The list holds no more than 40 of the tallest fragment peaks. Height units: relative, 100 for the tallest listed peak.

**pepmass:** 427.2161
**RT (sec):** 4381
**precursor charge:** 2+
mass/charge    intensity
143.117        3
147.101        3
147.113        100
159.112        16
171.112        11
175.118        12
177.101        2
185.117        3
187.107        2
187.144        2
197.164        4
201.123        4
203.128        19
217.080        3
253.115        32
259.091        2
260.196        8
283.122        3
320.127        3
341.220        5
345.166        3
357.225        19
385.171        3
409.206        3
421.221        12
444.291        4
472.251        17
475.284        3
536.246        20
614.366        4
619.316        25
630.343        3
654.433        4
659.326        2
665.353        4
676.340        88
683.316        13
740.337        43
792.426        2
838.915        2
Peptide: IGFDVM(ox)R (prob. 0.99)
PTMs: oxidation on M6; Calculated monoisotopic mass: 852.4164 Da; Precursor mass error: +1.5 ppm; Intensity explained: 51%; Bond coverage: 5 of 6; Protein match: Pseudouridylate synthase (B9G79_03090, A0A1Z3N574); Species: Bdellovibrio bacteriovorus; Order not fixed by the main ion series: V5-M6
Peak labels: a2 = 143.117, b2 = 171.112, y1 = 175.118, y3-CH4SO = 357.225, y3 = 421.221, y4-CH4SO = 472.251, y4 = 536.246, y5-CH4SO = 619.316, y6-CH4SO = 676.340, y5 = 683.316, y6 = 740.337

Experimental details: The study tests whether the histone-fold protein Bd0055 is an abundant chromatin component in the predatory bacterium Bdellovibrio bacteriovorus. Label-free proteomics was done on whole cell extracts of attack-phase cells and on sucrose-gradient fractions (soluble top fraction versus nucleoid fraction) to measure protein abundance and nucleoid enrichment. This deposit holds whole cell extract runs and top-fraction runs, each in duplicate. Recorded for this sample: organism: Bdellovibrio bacteriovorus; material: cells; extract: whole cell extract; method: Q Exactive, HCD, 120 min gradient. The protease used was trypsin. These are HCD spectra.